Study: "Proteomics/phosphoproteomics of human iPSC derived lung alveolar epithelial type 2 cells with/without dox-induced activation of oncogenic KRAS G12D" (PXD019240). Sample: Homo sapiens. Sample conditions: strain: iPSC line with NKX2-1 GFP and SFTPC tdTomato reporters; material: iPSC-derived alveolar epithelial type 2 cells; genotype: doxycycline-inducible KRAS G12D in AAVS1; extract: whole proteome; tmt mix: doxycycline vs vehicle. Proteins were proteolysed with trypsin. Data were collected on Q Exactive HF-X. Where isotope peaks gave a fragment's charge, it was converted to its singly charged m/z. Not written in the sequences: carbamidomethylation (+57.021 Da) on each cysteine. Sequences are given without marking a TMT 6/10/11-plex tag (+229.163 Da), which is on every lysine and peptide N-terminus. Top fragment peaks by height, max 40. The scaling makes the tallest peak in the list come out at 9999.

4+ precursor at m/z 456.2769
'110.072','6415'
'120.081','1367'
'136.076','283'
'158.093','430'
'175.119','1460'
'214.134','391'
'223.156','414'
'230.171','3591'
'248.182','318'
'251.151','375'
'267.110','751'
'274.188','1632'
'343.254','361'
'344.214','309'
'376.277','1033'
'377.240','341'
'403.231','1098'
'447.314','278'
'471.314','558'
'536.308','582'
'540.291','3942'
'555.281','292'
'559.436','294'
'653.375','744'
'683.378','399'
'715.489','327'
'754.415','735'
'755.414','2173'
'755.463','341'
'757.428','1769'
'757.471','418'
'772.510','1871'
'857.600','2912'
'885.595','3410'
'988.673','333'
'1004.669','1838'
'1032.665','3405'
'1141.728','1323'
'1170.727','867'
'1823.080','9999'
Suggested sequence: KQGIFHIHEVR
P(correct): 99%
PTMs: only the fixed ones
Formula: C78[13C]8H138N22[15N]2O19
Calculated monoisotopic mass: 1821.0779 Da
Intensity explained: 61%
Bond coverage: 9 of 10
Species: Homo sapiens
Residues whose order the peaks leave open: K1-Q2
Peak labels:
'110.072','6415' H immonium
'120.081','1367' F immonium
'136.076','283' n/a
'158.093','430' y1-NH3
'175.119','1460' y1
'214.134','391' n/a
'223.156','414' HI-CO internal
'230.171','3591' whole tag
'248.182','318' n/a
'251.151','375' HI internal
'267.110','751' HE internal
'274.188','1632' y2
'343.254','361' n/a
'344.214','309' n/a
'376.277','1033' n/a
'377.240','341' n/a
'403.231','1098' y3
'447.314','278' n/a
'471.314','558' n/a
'536.308','582' n/a
'540.291','3942' y4
'555.281','292' n/a
'559.436','294' a1
'653.375','744' y5
'683.378','399' n/a
'715.489','327' b2
'754.415','735' n/a
'755.414','2173' n/a
'755.463','341' n/a
'757.428','1769' n/a
'757.471','418' n/a
'772.510','1871' b3
'857.600','2912' a4
'885.595','3410' b4
'988.673','333' n/a
'1004.669','1838' a5
'1032.665','3405' b5
'1141.728','1323' n/a
'1170.727','867' n/a
'1823.080','9999' n/a